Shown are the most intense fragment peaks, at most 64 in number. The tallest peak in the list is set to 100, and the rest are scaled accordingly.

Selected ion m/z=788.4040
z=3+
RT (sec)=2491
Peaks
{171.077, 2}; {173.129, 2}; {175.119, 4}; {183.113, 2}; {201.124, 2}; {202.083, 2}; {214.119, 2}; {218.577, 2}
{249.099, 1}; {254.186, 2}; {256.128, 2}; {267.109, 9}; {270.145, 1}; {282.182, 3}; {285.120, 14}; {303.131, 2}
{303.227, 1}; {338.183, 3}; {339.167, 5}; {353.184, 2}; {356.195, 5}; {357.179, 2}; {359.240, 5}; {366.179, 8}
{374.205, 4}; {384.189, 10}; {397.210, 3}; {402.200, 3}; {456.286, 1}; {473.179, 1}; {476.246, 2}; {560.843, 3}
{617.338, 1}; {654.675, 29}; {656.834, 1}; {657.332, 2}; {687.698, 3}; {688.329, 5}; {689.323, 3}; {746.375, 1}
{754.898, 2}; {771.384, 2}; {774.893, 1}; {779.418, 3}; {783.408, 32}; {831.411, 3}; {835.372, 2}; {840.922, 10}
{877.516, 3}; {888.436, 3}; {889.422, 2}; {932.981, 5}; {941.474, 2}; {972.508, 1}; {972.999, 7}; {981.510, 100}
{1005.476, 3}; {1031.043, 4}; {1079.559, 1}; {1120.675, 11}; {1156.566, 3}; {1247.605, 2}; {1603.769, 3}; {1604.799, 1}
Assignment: GGSTVPK(prop)DGPVRPQNAEEEK(prop)R, probability 0.90
Molecular formula: C99H163N31O36
Monoisotopic mass: 2362.1877 Da
Mass error: +1.0 ppm
Share of listed intensity explained: 63%
Source protein: Zinc transporter SLC39A7 (SLC39A7, Q92504)
Organism: Homo sapiens
What each peak is:
ion	m/z
y1	175.119
y2	359.240
y5	746.375
y9	1156.566
y10^2	656.834
y12^2	754.898
y13^2	783.408
y14^2	840.922
y15^2	932.981
y16^2	981.510
y17^2	1031.043
b3	202.083
b4	303.131
b5	402.200
y13-17^2	774.893
y16-18^2	972.508
y16-17^2	972.999
b4-18	285.120
b5-18	384.189
a5	374.205
TV-28 internal	173.129
TV-18 internal	183.113
TV internal	201.124
PK(prop)-28 internal	254.186
PK(prop) internal	282.182
K(prop)DG internal	357.179
PK(prop)D internal	397.210
y10^2+i	657.332

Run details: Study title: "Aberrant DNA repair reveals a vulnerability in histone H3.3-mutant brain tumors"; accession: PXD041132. Taxonomy: Homo sapiens. The sample: strain: U2OS; material: cells (histone gel bands from total extract). Proteins were digested with trypsin. Spectra from Q Exactive HF, fragmentation method HCD.